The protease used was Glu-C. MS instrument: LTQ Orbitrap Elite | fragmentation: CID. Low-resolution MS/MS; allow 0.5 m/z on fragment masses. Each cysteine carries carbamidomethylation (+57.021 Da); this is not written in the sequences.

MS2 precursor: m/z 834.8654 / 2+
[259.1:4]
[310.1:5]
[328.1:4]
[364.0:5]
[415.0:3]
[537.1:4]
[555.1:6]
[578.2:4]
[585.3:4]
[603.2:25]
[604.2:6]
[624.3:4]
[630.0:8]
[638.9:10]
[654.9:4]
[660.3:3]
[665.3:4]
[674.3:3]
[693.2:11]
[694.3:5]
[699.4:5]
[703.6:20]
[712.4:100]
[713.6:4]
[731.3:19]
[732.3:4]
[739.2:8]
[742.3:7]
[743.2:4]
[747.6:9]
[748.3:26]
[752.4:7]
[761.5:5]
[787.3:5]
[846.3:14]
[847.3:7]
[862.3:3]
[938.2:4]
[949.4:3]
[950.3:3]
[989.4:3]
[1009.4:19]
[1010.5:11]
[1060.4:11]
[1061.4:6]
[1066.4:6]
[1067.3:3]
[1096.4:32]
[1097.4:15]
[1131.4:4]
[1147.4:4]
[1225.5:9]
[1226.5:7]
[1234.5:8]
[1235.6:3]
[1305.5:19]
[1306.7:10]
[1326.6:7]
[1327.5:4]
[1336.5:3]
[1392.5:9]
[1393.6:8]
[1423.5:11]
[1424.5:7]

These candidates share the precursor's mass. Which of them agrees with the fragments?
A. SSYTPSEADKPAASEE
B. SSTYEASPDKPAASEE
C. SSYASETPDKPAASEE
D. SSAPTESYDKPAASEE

D fits best. Matched fragment ions of the b and y series: 12 for A, 13 for B, 11 for C and 18 for D.

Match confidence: 0.99
Assignments: y2-H2O (259.1) | y3 (364.0) | b6-H2O (555.1) | y6-H2O (585.3) | y6 (603.2) | y6 M+1 (604.2) | b7 (660.3) | y13(2+) (712.4) | y7 (731.3) | y7 M+1 (732.3) | y14(2+) (748.3) | y8 (846.3) | y8 M+1 (847.3) | b9 (938.2) | y9 (1009.4) | y9 M+1 (1010.5) | b10 (1066.4) | b10 M+1 (1067.3) | y10 (1096.4) | y10 M+1 (1097.4) | y11 (1225.5) | y11 M+1 (1226.5) | b12 (1234.5) | b12 M+1 (1235.6) | b13 (1305.5) | b13 M+1 (1306.7) | y12 (1326.6) | y12 M+1 (1327.5) | b14 (1392.5) | b14 M+1 (1393.6) | y13 (1423.5) | y13 M+1 (1424.5)